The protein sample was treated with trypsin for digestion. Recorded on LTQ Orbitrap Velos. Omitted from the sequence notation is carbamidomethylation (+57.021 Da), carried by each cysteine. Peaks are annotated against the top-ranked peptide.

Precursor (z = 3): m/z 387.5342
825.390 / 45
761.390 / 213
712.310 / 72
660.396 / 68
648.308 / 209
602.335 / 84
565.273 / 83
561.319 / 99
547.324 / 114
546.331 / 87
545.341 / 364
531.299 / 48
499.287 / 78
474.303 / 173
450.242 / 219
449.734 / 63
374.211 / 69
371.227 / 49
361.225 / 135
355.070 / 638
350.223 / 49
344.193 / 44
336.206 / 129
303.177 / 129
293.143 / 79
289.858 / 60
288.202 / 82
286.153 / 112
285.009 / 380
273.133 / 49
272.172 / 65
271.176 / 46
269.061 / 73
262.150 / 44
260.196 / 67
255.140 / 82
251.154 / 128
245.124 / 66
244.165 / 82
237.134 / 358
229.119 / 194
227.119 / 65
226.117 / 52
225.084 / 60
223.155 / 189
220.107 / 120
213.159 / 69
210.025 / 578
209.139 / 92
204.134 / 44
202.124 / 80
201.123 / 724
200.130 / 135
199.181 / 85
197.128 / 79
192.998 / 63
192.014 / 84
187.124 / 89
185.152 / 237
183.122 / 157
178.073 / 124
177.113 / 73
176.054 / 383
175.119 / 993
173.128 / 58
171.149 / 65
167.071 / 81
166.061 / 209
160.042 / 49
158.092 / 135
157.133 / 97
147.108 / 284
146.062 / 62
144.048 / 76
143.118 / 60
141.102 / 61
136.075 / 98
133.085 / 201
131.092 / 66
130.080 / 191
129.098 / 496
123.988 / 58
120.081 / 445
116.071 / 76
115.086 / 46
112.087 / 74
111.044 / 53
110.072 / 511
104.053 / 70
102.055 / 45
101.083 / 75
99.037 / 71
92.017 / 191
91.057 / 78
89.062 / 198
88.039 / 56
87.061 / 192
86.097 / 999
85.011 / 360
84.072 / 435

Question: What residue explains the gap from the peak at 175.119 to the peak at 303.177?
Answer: Peak-to-peak difference 128.058; matches glutamine (Q), residue mass 128.059.

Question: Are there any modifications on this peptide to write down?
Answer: Yes. What should be reported: oxidation on M5.

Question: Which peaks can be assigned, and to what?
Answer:
86.097: imm(L/I)
175.119: y1
110.072: imm(H)
120.081: imm(F)
450.242: y3
761.390: y6-CH4SO
648.308: y5-CH4SO
158.092: y1-NH3
303.177: y2
336.206: b3
286.153: y2-NH3
565.273: y4
112.087: imm(R-NH3)
712.310: y5
104.053: imm(M)
171.149: a2
88.039: imm(D)
825.390: y6

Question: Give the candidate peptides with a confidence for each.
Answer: VVHIM[Oxidation]DFQR
Confidence in the match: 98%

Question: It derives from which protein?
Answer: Matrin-3 (Matr3, Q8K310), residues 399 to 407; the same sequence is also encoded elsewhere (other genes: 1).

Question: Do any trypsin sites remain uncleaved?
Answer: No.